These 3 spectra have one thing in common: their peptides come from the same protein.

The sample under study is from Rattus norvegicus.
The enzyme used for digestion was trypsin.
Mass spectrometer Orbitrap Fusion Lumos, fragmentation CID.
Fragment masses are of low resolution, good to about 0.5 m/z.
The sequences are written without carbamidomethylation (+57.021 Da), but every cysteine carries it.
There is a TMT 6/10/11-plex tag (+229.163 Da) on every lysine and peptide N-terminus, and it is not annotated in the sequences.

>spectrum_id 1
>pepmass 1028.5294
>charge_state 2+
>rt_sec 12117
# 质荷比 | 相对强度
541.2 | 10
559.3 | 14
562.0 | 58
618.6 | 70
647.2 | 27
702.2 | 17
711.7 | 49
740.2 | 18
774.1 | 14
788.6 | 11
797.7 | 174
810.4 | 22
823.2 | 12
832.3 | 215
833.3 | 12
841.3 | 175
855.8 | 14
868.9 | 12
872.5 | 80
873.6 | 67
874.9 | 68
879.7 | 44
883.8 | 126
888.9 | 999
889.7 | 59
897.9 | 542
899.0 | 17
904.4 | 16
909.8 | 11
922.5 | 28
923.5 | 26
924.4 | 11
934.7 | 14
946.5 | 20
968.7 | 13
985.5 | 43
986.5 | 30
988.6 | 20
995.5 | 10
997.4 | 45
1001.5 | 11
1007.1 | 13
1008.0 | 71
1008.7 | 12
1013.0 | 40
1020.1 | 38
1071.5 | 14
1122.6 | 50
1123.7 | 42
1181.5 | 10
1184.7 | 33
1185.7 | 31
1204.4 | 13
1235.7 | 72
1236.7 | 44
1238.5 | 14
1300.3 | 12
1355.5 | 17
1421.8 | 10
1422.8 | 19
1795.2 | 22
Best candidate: LSGAQADLHIGEGDSIPF 0.99
Fragment ions:
797.7  b14++
832.3  b15-NH3++ or b15-H2O++
841.3  b15++
872.5  b7
897.9  b16++
985.5  b8
986.5  b8 isotope
1122.6  b9
1123.7  b9 isotope
1184.7  y11
1185.7  y11 isotope
1235.7  b10
1236.7  b10 isotope

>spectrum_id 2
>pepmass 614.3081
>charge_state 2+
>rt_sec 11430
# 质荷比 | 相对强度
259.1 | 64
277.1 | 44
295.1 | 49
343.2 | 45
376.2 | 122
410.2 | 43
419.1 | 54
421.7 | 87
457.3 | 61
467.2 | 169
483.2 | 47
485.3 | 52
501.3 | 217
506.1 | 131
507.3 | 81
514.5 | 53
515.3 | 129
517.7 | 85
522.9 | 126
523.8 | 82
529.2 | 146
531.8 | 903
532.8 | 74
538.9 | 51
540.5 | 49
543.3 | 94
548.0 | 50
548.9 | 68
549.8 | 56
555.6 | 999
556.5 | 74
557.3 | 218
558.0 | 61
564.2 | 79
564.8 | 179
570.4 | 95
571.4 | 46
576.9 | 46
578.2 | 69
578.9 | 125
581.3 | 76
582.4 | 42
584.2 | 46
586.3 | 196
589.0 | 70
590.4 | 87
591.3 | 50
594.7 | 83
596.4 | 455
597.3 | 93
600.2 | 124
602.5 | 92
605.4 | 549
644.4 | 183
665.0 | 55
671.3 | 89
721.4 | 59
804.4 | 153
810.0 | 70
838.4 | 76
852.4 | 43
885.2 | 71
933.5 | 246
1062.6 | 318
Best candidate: LTLSCEEF 0.99
Fragment ions:
277.1  y2-H2O
295.1  y2
343.2  b1
557.3  b3
584.2  y4
605.4  precursor-H2O++
644.4  b4
671.3  y5
804.4  b5
933.5  b6
1062.6  b7

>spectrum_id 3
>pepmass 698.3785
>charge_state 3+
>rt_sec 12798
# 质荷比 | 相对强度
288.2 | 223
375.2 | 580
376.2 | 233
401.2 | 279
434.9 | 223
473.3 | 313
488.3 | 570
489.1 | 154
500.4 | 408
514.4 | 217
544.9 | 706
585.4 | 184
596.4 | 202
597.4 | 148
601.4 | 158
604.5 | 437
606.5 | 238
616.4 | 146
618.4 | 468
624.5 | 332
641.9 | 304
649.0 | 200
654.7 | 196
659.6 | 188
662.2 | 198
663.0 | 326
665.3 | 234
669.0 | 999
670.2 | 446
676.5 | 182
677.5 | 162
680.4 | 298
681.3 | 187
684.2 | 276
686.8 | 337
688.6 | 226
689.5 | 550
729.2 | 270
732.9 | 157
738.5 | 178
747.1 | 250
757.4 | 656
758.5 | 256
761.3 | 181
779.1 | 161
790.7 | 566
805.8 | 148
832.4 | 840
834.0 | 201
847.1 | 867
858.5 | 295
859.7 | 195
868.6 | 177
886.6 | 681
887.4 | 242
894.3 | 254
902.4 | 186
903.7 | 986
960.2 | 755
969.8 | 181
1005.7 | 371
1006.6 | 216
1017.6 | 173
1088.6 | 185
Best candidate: VLNDQSMAFTGDALLIR 0.99
Fragment ions:
288.2  y2
401.2  y3
514.4  y4
544.9  b8++
585.4  y5
604.5  y11++
618.4  b9++
669.0  b10++
688.6  b11-H2O++
757.4  y7
758.5  y7 isotope
790.7  b13++
847.1  b14++
858.5  y8
859.7  y8 isotope
868.6  b6-H2O
886.6  b6
903.7  b15++
960.2  b16++
1005.7  y9
1006.6  y9 isotope
1017.6  b7
1088.6  b8

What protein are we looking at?
Persulfide dioxygenase ETHE1, mitochondrial (Ethe1, A6J903).

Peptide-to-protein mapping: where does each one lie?
LSGAQADLHIGEGDSIPF (105-122), VLNDQSMAFTGDALLIR (143-159), LTLSCEEF (215-222).

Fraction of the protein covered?
43 of 254 residues, which is 17%.